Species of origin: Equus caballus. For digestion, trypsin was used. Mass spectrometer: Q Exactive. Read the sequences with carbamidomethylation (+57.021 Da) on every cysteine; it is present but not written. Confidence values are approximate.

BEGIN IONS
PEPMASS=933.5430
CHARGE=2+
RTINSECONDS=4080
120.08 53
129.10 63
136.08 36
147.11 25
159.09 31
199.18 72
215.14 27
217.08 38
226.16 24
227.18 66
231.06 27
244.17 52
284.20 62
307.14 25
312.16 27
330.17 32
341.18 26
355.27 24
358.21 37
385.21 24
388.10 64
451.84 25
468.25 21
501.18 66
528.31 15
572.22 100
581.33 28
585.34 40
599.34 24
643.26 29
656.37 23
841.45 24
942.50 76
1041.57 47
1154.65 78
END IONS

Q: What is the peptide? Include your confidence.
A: LLGVDTLLVTNAAGGLNPK
Chance of being right: 99%

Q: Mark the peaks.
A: 147.11 -> y1; 244.17 -> y2; 358.21 -> y3; 528.31 -> y5; 585.34 -> y6; 656.37 -> y7; 841.45 -> y9; 942.50 -> y10; 1041.57 -> y11; 1154.65 -> y12; 227.18 -> b2; 284.20 -> b3; 599.34 -> b6; 129.10 -> y1-18; 226.16 -> y2-18; 341.18 -> y3-17; 581.33 -> b6-18; 199.18 -> a2; 215.14 -> int(TL); 217.08 -> int(DT); 312.16 -> int(DTL-18); 330.17 -> int(DTL); 385.21 -> int(LGVD)

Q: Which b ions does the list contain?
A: b2, b3 and b6.

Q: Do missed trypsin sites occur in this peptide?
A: No, none.

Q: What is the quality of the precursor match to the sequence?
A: Calc. m/z 933.5384, error +4.9 ppm.